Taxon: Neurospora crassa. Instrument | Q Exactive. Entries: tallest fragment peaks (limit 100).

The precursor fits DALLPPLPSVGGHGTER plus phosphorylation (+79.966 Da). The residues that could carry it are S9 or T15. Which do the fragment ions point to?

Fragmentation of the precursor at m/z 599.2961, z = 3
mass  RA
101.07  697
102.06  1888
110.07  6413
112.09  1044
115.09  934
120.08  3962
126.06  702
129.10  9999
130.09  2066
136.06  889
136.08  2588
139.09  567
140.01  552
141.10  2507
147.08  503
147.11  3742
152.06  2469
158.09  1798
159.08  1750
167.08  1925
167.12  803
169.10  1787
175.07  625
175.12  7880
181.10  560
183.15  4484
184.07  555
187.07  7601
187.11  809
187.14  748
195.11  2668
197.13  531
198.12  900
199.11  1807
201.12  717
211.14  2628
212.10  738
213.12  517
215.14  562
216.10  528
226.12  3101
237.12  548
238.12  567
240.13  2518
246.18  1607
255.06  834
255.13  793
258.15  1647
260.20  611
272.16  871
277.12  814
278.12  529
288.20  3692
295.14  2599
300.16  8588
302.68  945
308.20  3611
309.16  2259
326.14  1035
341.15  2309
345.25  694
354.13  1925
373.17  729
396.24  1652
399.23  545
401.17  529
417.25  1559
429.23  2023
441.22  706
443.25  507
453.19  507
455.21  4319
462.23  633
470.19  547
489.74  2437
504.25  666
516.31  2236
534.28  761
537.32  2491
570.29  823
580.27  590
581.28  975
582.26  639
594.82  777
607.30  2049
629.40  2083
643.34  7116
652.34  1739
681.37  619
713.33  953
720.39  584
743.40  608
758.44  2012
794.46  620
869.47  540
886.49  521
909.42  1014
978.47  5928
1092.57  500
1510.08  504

So it is S9: DALLPPLPS(+79.97)VGGHGTER. On the basis of y4+ at 462.23 and y7+ at 713.33, the site that fits is S9, not T15.

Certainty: 99%
Matched peaks:
175.12,y1+ +R
462.23,y4+ +GTE
713.33,y7+ +GGH
187.07,b2+ +DA
300.16,b3+ +L
158.09,y1-NH3+
581.28,y5-H2O+
582.26,y5-NH3+
441.22,y9-H3PO4++
978.47,y10-H3PO4+
489.74,y10-H3PO4++
594.82,y12-H3PO4++
643.34,y13-H3PO4++
159.08,a2+
272.16,a3+
308.20,internal LPP
102.06,imm E
110.07,imm H
112.09,imm R-NH3